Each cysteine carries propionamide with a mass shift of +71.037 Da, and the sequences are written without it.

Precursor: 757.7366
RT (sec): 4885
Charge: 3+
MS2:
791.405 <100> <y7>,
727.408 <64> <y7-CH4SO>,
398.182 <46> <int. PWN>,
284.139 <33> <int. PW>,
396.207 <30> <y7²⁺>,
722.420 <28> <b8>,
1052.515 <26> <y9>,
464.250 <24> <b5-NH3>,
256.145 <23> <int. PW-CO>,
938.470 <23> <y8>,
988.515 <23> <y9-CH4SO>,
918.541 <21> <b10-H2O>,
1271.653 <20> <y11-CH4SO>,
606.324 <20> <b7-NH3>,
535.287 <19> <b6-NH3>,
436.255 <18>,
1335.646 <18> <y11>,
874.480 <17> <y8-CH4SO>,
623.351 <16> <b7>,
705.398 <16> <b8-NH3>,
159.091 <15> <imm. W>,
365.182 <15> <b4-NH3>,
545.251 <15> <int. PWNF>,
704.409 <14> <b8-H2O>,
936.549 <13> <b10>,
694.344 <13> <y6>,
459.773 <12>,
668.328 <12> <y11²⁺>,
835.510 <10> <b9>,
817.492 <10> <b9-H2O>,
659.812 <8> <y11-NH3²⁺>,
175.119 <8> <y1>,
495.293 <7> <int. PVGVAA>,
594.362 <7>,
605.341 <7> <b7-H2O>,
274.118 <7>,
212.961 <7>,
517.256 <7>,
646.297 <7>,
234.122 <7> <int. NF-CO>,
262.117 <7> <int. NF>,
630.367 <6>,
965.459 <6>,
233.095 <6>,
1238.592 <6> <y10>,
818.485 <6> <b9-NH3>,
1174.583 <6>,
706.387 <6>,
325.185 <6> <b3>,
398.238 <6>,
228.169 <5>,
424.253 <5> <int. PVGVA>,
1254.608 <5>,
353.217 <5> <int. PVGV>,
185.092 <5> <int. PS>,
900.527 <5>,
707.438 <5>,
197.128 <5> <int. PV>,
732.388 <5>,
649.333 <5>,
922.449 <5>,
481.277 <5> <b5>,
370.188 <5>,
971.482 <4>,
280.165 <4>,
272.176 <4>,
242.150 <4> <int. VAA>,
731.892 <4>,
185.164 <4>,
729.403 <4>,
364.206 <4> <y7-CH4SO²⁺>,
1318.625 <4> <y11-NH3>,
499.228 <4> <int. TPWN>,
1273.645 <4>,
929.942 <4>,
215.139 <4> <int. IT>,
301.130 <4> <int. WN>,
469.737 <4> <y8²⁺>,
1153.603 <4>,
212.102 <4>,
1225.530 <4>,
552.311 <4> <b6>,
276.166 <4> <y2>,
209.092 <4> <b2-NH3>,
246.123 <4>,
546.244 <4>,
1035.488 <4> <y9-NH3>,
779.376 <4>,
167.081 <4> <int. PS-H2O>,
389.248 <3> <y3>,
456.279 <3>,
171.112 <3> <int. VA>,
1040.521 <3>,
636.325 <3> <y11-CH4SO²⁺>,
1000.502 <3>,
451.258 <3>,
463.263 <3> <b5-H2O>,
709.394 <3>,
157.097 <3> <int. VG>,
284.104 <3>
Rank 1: QPVGVAAVITPWNFPSAM(ox)ITR (99%)
Error: -0.1 ppm
Explained intensity: 79%
Bonds covered: 15 of 20
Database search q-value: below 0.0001
Protein: Succinate-semialdehyde dehydrogenase (ALDH5A1, A0AAA9TXM1)
Location: 184-204
Measured neutral mass: 2270.188 Da

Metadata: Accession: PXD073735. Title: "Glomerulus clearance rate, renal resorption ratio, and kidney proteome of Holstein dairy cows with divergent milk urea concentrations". Species sampled: Bos taurus. Sample conditions: strain: German Holstein; material: kidney cortex and medulla; medium: total mixed ration, 15% crude protein. enzyme=trypsin. The data come from Q Exactive HF.